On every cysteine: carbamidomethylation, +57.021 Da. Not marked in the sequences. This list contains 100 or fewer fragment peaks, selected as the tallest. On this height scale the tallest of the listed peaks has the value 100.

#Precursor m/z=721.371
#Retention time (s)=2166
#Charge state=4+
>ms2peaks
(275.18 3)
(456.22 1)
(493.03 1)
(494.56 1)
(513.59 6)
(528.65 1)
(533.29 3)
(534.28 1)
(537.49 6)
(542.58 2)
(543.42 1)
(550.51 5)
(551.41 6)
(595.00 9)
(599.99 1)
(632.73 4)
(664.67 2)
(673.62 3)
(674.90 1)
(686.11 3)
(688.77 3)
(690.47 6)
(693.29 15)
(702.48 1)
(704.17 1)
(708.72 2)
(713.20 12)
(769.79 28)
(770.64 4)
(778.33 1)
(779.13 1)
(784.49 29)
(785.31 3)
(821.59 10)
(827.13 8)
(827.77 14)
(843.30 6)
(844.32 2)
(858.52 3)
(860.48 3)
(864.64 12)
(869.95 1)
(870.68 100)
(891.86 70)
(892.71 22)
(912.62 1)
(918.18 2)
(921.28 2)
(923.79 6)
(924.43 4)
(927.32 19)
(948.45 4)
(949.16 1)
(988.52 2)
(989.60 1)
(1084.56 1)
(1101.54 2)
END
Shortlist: {"NCEEPTEKLPFPIIDDRNRELAIL": "99%"}
Modifications: only the fixed ones; Theoretical neutral mass: 2881.4644 Da; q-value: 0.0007; Protein: Peroxiredoxin-6 (PRDX6, P30041); Taxon: Homo sapiens; Residues the ladder does not order: N1-C2, P5-E7, P10-D15, D16-L24
Annotation: 275.18 [b2], 533.29 [b4], 534.28 [b4 13C], 550.51 [y9++], 551.41 [b9++], 595.00 [y15+++], 713.20 [b6-H2O or b12-H2O++], 784.49 [y20+++], 860.48 [b7], 891.86 [y15++], 988.52 [b8], 989.60 [b8 13C], 1101.54 [b9]

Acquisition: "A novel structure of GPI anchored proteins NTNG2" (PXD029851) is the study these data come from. The analysed material came from Homo sapiens. The study examines which ethanolamine-phosphate on the GPI glycan (on the second or third mannose) bridges the GPI-anchored protein NTNG2. HA-tagged NTNG2 expressed in Expi293F cells was released by PI-PLC, purified, and its C-terminal GPI-linked peptide was characterised by LC-MS/MS. A single run is deposited. The sample: strain: Expi293F; material: purified protein from PI-PLC-released cell supernatant; genotype: transient expression of HA-NTNG2; extract: HA affinity purification, in-gel chymotrypsin digest. Enzymatic digestion was performed using chymotrypsin. Acquisition instrument: LTQ Orbitrap Velos. Expect fragment mass errors of up to 0.5 m/z.